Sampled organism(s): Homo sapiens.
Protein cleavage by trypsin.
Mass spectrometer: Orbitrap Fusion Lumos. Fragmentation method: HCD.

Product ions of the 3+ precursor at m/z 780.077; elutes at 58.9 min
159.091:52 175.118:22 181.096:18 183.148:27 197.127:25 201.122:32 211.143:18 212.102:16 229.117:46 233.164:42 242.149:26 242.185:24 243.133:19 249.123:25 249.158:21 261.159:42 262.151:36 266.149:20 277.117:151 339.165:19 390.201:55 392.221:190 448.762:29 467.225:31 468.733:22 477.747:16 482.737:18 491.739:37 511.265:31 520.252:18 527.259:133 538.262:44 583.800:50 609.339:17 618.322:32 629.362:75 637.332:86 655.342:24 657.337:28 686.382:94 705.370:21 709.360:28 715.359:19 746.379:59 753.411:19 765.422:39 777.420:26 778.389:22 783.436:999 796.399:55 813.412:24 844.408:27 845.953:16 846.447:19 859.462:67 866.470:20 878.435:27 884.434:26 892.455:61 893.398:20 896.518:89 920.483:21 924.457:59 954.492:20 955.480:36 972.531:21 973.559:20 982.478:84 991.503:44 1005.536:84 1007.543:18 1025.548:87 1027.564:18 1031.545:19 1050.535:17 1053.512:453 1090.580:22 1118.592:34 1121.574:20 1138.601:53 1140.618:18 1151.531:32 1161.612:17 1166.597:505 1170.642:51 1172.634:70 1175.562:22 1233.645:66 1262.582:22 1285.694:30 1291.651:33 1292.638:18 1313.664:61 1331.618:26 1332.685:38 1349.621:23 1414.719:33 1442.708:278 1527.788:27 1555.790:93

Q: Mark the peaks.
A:
y6: 629.362
y7: 686.382
y8: 783.436
y8^2: 392.221
y9: 896.518
y9^2: 448.762
y10: 1025.548
y11: 1172.634
b5: 511.265
b7: 709.360
b8: 796.399
b9: 982.478
b9^2: 491.739
b10: 1053.512
b10^2: 527.259
b11: 1166.597
b11^2: 583.800
b12: 1313.664
b12^2: 657.337
b13: 1442.708
b14: 1555.790
b14^2: 778.389
y8-H2O: 765.422
y10-H2O: 1007.543
b9-H2O^2: 482.737
a11: 1138.601
a13: 1414.719
a14: 1527.788
internal LP-CO: 183.148
internal LP: 211.143
internal LF-CO: 233.164
internal EL: 243.133
internal FE-CO: 249.123
internal LF: 261.159
internal FE: 277.117
internal PGPS: 339.165
internal LFE: 390.201
internal PGPSQ: 467.225
internal PGPSQA: 538.262
imm(W): 159.091

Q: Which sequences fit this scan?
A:
* [Gln->pyro-Glu]-QVGSRPTSWALFELPGPSQAVK 0.99

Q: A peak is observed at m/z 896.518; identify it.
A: Ion: y9. m/z: 896.518. Corresponds to the last 9 residues (LPGPSQAVK), charge 1+.